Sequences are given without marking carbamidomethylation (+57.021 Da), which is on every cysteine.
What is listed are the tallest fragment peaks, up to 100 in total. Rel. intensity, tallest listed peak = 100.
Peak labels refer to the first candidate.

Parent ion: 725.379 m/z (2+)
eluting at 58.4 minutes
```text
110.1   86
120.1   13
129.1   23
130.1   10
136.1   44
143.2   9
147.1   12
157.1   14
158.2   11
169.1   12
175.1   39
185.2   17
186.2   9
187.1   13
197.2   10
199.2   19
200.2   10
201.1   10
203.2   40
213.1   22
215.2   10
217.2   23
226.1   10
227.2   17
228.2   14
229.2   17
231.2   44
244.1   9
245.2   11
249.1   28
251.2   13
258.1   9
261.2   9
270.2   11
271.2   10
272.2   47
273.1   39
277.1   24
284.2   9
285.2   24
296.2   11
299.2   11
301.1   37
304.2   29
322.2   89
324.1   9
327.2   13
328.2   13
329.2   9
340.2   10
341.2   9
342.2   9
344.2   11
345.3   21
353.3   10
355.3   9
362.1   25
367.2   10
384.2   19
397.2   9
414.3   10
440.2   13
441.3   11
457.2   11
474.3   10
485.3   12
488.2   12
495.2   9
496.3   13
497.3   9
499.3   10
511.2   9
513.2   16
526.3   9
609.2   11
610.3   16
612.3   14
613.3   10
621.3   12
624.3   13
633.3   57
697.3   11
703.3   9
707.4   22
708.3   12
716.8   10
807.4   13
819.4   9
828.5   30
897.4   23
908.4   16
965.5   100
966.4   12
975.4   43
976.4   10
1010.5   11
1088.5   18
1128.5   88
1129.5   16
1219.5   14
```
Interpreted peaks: {"110.1": "Imm-H", "120.1": "Imm-F", "136.1": "Imm-Y", "157.1": "a2 or y1-H2O", "175.1": "y1", "185.2": "b2", "270.2": "y2-H2O", "304.2": "b3-H2O", "322.2": "b3", "327.2": "y3-H2O", "345.3": "y3", "457.2": "a4 or y4-NH3", "474.3": "y4", "485.3": "b4", "621.3": "y5", "633.3": "y11++", "807.4": "y7", "908.4": "y8", "965.5": "y9", "966.4": "y9 M+1", "1128.5": "y10", "1129.5": "y10 M+1"}
Candidate: ALHYGTSVFEGIR
Confidence: 99%
Chemical formula: C66H100N18O19 | Calculated monoisotopic mass: 1448.7412 Da | Backbone bonds with an ion: 9 of 12 | Measured neutral mass: 1448.743 Da | Order not fixed by the main ion series: A1-L2, S7-V8, G11-I12

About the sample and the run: The sample was sourced from Salmonella phage SPN3US. The sample: material: cells; medium: M9CA medium with glucose. Digestion: trypsin. Spectrometer: Orbitrap Fusion Lumos. Low-resolution MS/MS; allow 0.5 m/z on fragment masses.